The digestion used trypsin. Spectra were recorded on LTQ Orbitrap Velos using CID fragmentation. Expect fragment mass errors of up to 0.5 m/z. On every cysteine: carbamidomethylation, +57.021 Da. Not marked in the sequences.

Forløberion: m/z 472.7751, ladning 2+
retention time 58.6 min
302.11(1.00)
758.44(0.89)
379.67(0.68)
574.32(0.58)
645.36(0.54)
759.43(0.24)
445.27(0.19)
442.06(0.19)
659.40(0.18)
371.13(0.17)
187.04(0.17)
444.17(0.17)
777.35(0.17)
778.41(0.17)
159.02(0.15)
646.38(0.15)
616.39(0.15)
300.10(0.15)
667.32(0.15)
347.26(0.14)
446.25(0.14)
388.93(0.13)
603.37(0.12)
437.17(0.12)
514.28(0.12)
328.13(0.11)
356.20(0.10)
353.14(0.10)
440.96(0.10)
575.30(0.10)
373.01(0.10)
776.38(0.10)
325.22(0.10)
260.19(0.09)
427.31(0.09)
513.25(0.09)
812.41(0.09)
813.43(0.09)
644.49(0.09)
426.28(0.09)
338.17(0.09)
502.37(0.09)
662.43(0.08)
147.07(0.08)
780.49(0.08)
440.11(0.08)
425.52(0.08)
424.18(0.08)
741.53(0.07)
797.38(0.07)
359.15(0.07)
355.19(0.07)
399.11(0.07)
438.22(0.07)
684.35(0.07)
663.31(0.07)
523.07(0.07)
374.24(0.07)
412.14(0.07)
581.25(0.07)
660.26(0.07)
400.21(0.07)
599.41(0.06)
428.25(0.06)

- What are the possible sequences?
  ADLANLSIK
P(correct): 99%

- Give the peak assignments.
  147.07 (y1 +K), 260.19 (y2 +I), 347.26 (y3 +S), 574.32 (y5 +NL), 645.36 (y6 +A), 758.44 (y7 +L), 379.67 (y7^2), 187.04 (b2 +AD), 300.10 (b3 +L), 371.13 (b4 +A), 353.14 (b4-H2O), 581.25 (b6-NH3), 667.32 (b7-H2O), 780.49 (b8-H2O), 159.02 (a2), 575.30 (y5 iso1), 646.38 (y6 iso1), 759.43 (y7 iso1)